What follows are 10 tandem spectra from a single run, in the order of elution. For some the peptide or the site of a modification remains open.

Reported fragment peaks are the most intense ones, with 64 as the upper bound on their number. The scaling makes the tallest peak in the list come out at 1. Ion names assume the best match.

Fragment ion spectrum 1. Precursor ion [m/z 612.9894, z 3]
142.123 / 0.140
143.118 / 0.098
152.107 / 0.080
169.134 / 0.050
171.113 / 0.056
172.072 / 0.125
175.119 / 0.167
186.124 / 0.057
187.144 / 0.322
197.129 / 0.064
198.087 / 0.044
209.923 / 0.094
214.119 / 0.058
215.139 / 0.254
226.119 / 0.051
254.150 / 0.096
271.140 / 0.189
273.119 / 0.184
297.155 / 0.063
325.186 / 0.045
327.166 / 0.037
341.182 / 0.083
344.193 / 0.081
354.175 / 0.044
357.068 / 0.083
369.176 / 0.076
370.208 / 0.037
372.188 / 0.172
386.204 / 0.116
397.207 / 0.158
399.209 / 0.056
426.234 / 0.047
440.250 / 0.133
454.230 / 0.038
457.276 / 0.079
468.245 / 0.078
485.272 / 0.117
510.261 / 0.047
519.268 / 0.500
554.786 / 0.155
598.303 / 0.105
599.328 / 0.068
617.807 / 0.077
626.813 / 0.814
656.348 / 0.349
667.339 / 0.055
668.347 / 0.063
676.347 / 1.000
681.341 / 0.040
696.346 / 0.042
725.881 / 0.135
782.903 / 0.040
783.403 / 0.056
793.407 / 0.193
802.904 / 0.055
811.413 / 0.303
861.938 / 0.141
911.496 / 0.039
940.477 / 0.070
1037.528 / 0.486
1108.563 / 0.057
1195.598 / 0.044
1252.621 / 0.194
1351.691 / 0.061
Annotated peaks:
  175.119 y1
  399.209 y3
  599.328 y5
  656.348 y6
  793.407 y7
  397.207 y7++
  940.477 y8
  1037.528 y9
  519.268 y9++
  1108.563 y10
  554.786 y10++
  1195.598 y11
  598.303 y11++
  1252.621 y12
  626.813 y12++
  1351.691 y13
  676.347 y13++
  725.881 y14++
  782.903 y15++
  811.413 y16++
  861.938 y17++
  215.139 b2
  386.204 b4
  485.272 b5
  510.261 y9-H2O++
  617.807 y12-H2O++
  667.339 y13-H2O++
  802.904 y16-NH3++
  197.129 b2-H2O
  254.150 b3-H2O
  369.176 b4-NH3
  468.245 b5-NH3
  187.144 a2
  457.276 a5
  172.072 int(GN)
  186.124 int(NV-CO)
  214.119 int(NV)
  271.140 int(GNV)
  273.119 int(TGN)
  370.208 int(GNVV)
  372.188 int(TGNV)
  783.403 y15++ iso1
Rank 1: LTGNVVGSAPFHGSISHR selected as M+1 [99%]
Chemical formula: C80H126N26O24

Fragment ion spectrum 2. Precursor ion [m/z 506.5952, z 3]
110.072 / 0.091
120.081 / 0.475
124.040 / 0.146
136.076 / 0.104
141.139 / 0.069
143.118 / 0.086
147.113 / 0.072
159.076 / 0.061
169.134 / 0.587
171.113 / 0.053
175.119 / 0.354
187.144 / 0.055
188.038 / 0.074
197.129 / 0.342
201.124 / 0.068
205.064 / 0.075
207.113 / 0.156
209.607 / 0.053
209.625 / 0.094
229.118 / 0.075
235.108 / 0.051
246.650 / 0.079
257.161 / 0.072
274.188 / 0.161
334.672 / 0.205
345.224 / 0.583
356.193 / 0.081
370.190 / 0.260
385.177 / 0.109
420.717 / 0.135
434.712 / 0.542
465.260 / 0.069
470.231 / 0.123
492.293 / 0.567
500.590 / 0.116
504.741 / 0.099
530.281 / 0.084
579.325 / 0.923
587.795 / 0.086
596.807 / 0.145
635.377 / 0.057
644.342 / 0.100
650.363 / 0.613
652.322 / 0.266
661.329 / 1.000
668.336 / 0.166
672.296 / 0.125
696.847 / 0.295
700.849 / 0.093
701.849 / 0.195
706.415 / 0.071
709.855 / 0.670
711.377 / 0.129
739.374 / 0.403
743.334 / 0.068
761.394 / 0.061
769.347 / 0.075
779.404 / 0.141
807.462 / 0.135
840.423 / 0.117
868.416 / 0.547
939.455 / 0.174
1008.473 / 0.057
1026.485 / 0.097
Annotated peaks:
  175.119 y1
  274.188 y2
  345.224 y3
  492.293 y4
  246.650 y4++
  579.325 y5
  650.363 y6
  779.404 y7
  596.807 y11++
  661.329 y12++
  696.847 y13++
  197.129 b2
  668.336 b6
  334.672 b6++
  739.374 b7
  370.190 b7++
  868.416 b8
  434.712 b8++
  939.455 b9
  470.231 b9++
  1026.485 b10
  257.161 y2-NH3
  761.394 y7-H2O
  652.322 y12-H2O++
  1008.473 b10-H2O
  504.741 b10-H2O++
  169.134 a2
  711.377 a7
  840.423 a8
  500.590 precursor-H2O+++
  143.118 int(AV-CO)
  159.076 int(AS)
  171.113 int(AV)
  207.113 int(SF-CO)
  235.108 int(SF)
  120.081 Imm-F
Rank 1: (+26)-VAEREGAEASFAVR [60%]

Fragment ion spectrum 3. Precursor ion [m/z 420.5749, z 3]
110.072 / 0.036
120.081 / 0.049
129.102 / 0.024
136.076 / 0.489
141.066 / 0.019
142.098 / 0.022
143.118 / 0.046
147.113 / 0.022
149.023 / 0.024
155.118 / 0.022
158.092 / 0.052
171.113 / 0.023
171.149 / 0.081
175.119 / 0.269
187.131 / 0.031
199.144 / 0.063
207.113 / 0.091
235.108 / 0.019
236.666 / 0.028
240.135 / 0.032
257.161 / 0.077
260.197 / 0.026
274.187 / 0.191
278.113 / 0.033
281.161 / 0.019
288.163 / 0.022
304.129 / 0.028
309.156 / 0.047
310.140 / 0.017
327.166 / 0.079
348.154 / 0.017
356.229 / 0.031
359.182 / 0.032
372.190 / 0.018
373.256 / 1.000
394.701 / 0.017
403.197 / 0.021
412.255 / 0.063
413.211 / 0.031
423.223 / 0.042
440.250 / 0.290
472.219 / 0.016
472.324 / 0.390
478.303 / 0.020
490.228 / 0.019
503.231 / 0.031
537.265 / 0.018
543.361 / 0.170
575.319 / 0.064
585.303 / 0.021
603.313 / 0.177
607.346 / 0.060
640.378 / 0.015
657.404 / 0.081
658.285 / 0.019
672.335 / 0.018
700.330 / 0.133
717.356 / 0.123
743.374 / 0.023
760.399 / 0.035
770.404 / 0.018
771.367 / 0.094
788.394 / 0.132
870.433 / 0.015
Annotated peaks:
  175.119 y1
  274.187 y2
  373.256 y3
  187.131 y3++
  472.324 y4
  236.666 y4++
  543.361 y5
  657.404 y6
  155.118 b1
  327.166 b3
  440.250 b4
  603.313 b5
  717.356 b6
  359.182 b6++
  788.394 b7
  394.701 b7++
  158.092 y1-NH3
  257.161 y2-NH3
  356.229 y3-NH3
  640.378 y6-NH3
  309.156 b3-H2O
  310.140 b3-NH3
  423.223 b4-NH3
  585.303 b5-H2O
  700.330 b6-NH3
  771.367 b7-NH3
  870.433 b8-NH3
  412.255 a4
  575.319 a5
  760.399 a7
  143.118 int(AV-CO)
  171.113 int(AV)
  171.149 int(VV-CO)
  199.144 int(VV)
  278.113 int(YN)
  136.076 Imm-Y
Rank 1: (+26)-KGDIYNAVVVR [90%]

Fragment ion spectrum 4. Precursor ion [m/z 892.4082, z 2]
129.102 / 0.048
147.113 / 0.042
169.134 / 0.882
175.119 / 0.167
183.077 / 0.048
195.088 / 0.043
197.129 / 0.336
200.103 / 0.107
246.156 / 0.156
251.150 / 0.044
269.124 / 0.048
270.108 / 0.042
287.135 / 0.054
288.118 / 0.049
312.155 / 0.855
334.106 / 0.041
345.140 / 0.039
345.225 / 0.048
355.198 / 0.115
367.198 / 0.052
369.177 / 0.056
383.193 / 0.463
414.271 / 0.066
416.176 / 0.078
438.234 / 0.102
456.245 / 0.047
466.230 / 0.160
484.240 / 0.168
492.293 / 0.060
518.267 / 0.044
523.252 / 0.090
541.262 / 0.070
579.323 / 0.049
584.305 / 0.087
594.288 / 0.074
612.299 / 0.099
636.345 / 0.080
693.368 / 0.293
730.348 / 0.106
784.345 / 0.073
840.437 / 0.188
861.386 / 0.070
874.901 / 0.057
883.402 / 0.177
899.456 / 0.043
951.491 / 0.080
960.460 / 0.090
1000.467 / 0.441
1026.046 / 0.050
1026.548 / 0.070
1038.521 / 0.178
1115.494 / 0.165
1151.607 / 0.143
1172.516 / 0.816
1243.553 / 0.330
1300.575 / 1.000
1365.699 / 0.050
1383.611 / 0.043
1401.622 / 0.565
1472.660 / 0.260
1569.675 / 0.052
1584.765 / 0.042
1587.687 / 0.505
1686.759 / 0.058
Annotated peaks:
  175.119 y1
  246.156 y2
  345.225 y3
  492.293 y4
  579.323 y5
  636.345 y6
  693.368 y7
  840.437 y8
  1000.467 y9
  1115.494 y10
  1172.516 y11
  1243.553 y12
  1300.575 y13
  1401.622 y14
  1472.660 y15
  1587.687 y16
  1686.759 y17
  197.129 b2
  312.155 b3
  383.193 b4
  484.240 b5
  541.262 b6
  612.299 b7
  784.345 b9
  1383.611 y14-H2O
  1569.675 y16-H2O
  466.230 b5-H2O
  523.252 b6-H2O
  594.288 b7-H2O
  169.134 a2
  355.198 a4
  456.245 a5
  584.305 a7
  883.402 precursor-H2O++
  270.108 int(DAT-H2O)
  287.135 int(TGAG)
  288.118 int(DAT)
  345.140 int(DATG)
Rank 1: PVDATGAGDC(cam)FGGSFVAR [99%]
Chemical formula: C76H114N22O26S

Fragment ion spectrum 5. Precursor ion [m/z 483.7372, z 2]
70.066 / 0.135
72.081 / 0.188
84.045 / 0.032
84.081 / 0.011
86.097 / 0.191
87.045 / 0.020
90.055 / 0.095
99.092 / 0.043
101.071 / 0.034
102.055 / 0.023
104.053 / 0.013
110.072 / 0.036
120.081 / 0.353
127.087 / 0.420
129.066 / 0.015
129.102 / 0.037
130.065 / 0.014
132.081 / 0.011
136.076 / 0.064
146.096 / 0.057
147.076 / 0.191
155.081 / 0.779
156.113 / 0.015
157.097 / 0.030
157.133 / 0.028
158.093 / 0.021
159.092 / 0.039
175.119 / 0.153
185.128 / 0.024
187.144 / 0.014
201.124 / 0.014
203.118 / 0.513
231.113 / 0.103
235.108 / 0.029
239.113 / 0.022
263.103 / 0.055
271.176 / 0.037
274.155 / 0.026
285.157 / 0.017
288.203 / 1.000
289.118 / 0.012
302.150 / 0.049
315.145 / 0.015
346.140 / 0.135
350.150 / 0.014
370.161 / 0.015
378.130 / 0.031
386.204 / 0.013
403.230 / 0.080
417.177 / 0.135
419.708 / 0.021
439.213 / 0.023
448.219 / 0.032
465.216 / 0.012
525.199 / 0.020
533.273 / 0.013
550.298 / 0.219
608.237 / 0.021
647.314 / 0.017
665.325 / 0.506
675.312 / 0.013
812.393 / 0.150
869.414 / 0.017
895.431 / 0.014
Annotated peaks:
  175.119 y1
  288.203 y2
  403.230 y3
  550.298 y4
  665.325 y5
  812.393 y6
  869.414 y7
  155.081 b2
  302.150 b3
  417.177 b4
  158.093 y1-NH3
  271.176 y2-NH3
  386.204 y3-NH3
  533.273 y4-NH3
  647.314 y5-H2O
  70.066 a1
  127.087 a2
  274.155 a3
  235.108 int(FD-CO)
  263.103 int(FD)
  378.130 int(DFD)
  525.199 int(FDFD)
  86.097 Imm-L/I
  120.081 Imm-F
Rank 1: (+26)-AGFDFDIR [85%]

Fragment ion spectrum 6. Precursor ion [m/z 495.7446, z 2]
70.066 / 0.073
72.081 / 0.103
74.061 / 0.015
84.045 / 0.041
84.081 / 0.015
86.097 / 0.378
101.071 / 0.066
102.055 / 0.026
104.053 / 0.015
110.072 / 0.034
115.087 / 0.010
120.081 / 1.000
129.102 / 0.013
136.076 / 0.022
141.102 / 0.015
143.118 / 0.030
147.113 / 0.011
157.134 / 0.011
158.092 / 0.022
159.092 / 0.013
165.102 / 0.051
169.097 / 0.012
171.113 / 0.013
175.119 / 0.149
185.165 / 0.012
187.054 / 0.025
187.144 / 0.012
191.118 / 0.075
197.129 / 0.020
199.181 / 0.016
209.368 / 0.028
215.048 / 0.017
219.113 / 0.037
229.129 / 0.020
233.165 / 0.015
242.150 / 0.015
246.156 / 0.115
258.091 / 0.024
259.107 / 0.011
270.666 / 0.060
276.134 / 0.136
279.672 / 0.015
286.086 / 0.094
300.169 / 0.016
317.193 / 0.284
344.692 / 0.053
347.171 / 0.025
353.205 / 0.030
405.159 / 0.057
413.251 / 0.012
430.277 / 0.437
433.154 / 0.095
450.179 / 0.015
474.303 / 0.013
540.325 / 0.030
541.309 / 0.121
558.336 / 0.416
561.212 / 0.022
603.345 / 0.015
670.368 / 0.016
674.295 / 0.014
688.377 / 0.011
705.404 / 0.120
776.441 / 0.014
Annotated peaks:
  175.119 y1
  246.156 y2
  317.193 y3
  430.277 y4
  558.336 y5
  279.672 y5++
  705.404 y6
  353.205 y6++
  776.441 y7
  215.048 b2
  286.086 b3
  433.154 b4
  561.212 b5
  674.295 b6
  158.092 y1-NH3
  229.129 y2-NH3
  300.169 y3-NH3
  413.251 y4-NH3
  541.309 y5-NH3
  688.377 y6-NH3
  344.692 y6-NH3++
  187.054 a2
  258.091 a3
  405.159 a4
  191.118 int(AF-CO)
  219.113 int(AF)
  242.150 int(QL)
  276.134 int(FQ)
  347.171 int(AFQ)
  84.045 Imm-Q-NH3
  86.097 Imm-L/I
  101.071 Imm-Q
  120.081 Imm-F
Rank 1: C(pyrocam)AAFQLAAR [75%]

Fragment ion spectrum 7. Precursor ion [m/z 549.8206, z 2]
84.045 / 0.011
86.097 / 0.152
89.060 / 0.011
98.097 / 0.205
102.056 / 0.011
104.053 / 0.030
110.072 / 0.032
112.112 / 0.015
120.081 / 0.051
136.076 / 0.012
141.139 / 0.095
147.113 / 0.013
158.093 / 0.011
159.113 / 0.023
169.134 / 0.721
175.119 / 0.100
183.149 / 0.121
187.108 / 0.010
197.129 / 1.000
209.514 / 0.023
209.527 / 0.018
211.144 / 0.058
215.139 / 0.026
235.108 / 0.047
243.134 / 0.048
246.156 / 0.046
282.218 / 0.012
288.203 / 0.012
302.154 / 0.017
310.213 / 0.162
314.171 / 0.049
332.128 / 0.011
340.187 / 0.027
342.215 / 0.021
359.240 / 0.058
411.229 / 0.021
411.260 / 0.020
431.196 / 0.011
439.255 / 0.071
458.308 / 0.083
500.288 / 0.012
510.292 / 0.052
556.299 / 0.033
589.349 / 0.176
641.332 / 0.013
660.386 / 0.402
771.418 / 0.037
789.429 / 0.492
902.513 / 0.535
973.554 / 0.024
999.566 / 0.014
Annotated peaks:
  175.119 y1
  246.156 y2
  359.240 y3
  458.308 y4
  589.349 y5
  660.386 y6
  789.429 y7
  902.513 y8
  973.554 y9
  197.129 b2
  310.213 b3
  439.255 b4
  510.292 b5
  641.332 b6
  158.093 y1-NH3
  342.215 y3-NH3
  771.418 y7-H2O
  98.097 a1
  169.134 a2
  282.218 a3
  411.260 a4
  215.139 int(LE-CO)
  243.134 int(LE)
  302.154 int(AMV)
  314.171 int(ALE)
  332.128 int(EAM)
  431.196 int(EAMV)
  84.045 Imm-E-H2O
  86.097 Imm-L/I
  102.056 Imm-E
  104.053 Imm-M
Rank 1: (+26)-VALEAMVLAR [80%]

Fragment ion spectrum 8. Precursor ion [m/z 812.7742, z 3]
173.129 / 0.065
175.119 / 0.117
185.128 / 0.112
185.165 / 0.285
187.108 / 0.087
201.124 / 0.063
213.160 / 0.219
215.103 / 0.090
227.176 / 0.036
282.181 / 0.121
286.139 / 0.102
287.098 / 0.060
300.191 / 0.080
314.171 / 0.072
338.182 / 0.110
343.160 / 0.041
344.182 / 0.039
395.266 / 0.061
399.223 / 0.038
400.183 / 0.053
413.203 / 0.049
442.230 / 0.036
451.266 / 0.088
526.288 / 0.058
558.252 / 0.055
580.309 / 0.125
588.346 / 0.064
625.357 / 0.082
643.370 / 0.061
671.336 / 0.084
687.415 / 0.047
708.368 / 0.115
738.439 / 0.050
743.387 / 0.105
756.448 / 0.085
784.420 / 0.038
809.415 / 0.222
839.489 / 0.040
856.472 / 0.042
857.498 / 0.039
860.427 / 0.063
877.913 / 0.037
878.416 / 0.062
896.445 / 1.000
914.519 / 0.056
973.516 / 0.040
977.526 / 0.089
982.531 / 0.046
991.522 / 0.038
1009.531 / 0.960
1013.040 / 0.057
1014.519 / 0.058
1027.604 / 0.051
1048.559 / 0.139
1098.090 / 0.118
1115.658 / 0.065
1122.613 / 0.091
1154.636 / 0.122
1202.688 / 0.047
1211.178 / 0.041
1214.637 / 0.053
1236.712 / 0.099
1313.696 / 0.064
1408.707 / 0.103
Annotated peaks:
  175.119 y1
  338.182 y2
  451.266 y3
  580.309 y4
  708.368 y5
  809.415 y6
  896.445 y7
  1009.531 y8
  1122.613 y9
  1408.707 y12
  213.160 b2
  300.191 b3
  643.370 b6
  756.448 b7
  857.498 b8
  914.519 b9
  1027.604 b10
  1313.696 b13
  991.522 y8-H2O
  282.181 b3-H2O
  395.266 b4-H2O
  625.357 b6-H2O
  738.439 b7-H2O
  839.489 b8-H2O
  185.165 a2
  173.129 int(SI-CO)
  187.108 int(VS)
  201.124 int(SI)
  227.176 int(II)
  286.139 int(LGD)
  287.098 int(GDN)
  343.160 int(DNI)
  344.182 int(ITE)
  400.183 int(LGDN)
Rank 1: IVSITEITGLGDNIISTQELYR selected as M+1 [99%]
Chemical formula: C107H179N27O37

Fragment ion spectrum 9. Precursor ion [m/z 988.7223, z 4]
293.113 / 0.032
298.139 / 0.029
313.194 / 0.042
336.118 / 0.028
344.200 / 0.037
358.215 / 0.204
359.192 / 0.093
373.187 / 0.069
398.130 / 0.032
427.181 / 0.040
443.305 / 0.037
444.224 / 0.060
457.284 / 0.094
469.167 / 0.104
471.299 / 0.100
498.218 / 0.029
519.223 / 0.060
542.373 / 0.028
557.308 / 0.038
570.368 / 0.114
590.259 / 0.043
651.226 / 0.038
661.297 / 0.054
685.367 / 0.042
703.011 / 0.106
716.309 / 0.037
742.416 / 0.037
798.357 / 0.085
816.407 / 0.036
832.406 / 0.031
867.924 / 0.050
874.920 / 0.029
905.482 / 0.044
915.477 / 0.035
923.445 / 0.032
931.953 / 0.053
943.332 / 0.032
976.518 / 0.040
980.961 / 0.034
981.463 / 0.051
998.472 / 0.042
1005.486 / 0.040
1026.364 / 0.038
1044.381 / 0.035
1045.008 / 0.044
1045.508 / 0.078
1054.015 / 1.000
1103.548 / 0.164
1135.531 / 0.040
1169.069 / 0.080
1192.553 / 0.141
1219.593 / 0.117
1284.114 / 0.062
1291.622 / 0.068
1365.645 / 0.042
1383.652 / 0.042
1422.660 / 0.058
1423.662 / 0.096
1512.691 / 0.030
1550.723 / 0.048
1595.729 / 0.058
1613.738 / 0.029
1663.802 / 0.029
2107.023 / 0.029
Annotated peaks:
  359.192 y3
  519.223 y4
  590.259 y5
  661.297 y6
  798.357 y7
  998.472 y9
  1135.531 y10
  1192.553 y11
  1291.622 y12
  1422.660 y13
  1550.723 y14
  1663.802 y15
  832.406 y15++
  867.924 y16++
  931.953 y17++
  1005.486 y18++
  2107.023 y19
  1054.015 y19++
  703.011 y19+++
  1103.548 y20++
  1169.069 y21++
  1219.593 y22++
  1284.114 y23++
  1365.645 y24++
  358.215 b3
  471.299 b4
  570.368 b5
  742.416 b7
  905.482 b8
  976.518 b9
  1383.652 b12
  1512.691 b13
  1613.738 b14
  923.445 y17-NH3++
  1045.008 y19-H2O++
  1045.508 y19-NH3++
  1595.729 b14-H2O
  443.305 a4
  542.373 a5
  293.113 int(YE)
  336.118 int(GDY)
  344.200 int(MLV)
  373.187 int(PFQ)
  444.224 int(PFQA)
  457.284 int(LMLV)
  557.308 int(PFQAL)
  685.367 int(PFQALQ)
  1423.662 y13 iso1
Rank 1: ILMLVGDYAEDYETMVPFQALQMVGHTVHAAC(cam)PDK selected as M+2 [99%]
Chemical formula: C175H269N43O53S4

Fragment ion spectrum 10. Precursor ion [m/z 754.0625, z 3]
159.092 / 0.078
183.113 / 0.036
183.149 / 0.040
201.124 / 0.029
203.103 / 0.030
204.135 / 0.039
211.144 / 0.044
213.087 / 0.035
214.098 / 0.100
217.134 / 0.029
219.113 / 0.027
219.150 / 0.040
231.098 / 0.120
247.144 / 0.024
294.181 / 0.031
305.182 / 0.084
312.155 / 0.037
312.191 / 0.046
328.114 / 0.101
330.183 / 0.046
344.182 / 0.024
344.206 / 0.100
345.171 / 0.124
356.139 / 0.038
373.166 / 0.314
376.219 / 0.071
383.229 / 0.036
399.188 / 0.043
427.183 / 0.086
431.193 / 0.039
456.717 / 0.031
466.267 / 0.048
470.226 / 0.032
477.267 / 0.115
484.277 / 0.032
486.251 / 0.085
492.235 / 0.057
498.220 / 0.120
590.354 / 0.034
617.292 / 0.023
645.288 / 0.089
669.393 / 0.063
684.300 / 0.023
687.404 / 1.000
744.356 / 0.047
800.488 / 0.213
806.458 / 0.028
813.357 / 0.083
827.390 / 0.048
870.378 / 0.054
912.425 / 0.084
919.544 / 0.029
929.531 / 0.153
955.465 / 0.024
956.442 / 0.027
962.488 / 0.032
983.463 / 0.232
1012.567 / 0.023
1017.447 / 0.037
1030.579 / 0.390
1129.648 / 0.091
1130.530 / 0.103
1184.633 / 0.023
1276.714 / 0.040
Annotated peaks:
  204.135 y2
  305.182 y3
  376.219 y4
  477.267 y5
  590.354 y6
  687.404 y7
  344.206 y7++
  800.488 y8
  929.531 y9
  1030.579 y10
  1129.648 y11
  1276.714 y12
  373.166 b2
  486.251 b3
  813.357 b6
  912.425 b7
  983.463 b8
  1130.530 b9
  669.393 y7-H2O
  1012.567 y10-H2O
  345.171 a2
  955.465 a8
  183.113 int(VT-H2O)
  183.149 int(IP-CO)
  201.124 int(VT)
  203.103 int(TE-CO)
  211.144 int(IP)
  213.087 int(PD)
  219.113 int(AF)
  219.150 int(FV-CO)
  231.098 int(TE)
  247.144 int(FV)
  294.181 int(PLT-H2O)
  312.191 int(PLT)
  328.114 int(PDD)
  344.182 int(TEI)
  383.229 int(PLTA)
  427.183 int(PDDV)
  484.277 int(PLTAT)
  498.220 int(PDDVA)
  645.288 int(PDDVAF)
  159.092 Imm-W
Rank 1: WWIPDDVAFVTEIPLTATGK selected as M+1 [99%]
Chemical formula: C108H159N23O30

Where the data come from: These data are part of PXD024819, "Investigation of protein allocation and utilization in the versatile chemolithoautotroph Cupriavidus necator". Organism of origin: Cupriavidus necator H16. The sample: strain: H16 (DSM 428); genome: GCA_000009285.2; material: whole cells; setting: chemostat steady state; medium: minimal medium, ammonium limitation (fructose carbon source); dilution rate: 0.20 per hour. The protease used was trypsin. Peptides were fragmented with HCD and the spectra were recorded on Q Exactive HF.